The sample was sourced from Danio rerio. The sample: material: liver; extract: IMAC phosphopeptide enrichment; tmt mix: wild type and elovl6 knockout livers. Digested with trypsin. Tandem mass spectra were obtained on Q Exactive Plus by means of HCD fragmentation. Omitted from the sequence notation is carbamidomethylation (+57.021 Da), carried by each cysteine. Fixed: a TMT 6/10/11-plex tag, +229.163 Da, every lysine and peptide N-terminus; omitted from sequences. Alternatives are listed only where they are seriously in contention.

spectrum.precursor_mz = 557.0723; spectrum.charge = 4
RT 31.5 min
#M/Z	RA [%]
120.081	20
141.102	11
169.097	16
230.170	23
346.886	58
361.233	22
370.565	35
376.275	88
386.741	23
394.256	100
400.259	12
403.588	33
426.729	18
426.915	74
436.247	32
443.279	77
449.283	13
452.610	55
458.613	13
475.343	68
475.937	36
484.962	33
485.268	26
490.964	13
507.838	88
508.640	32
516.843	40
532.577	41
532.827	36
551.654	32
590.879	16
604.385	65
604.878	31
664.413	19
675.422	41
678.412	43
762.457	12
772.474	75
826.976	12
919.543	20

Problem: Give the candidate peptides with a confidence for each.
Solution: ERPKS(ph)AVFPAEVK
Estimated confidence: 99%
Alternative assignments: none

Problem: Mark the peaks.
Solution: [(120.08, "imm. F"), (230.17, "cleaved tag"), (376.28, "y1"), (386.74, "y5++"), (436.25, "b7+++"), (475.34, "y2"), (485.27, "b8+++"), (532.58, "prec-H3PO4++++"), (532.83, "prec-H3PO4++++ 13C"), (604.39, "y3"), (604.88, "b7-H3PO4++"), (675.42, "y4"), (678.41, "b8-H3PO4++"), (762.46, "b10-H3PO4++"), (772.47, "y5"), (826.98, "b11-H3PO4++"), (919.54, "y6")]

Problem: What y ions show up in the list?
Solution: y1, y2, y3, y4, y5 and y6.

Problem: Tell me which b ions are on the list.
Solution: b7 and b8.

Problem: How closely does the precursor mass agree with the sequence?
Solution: That is an error of +0.5 ppm, since the calculated m/z is 557.0720.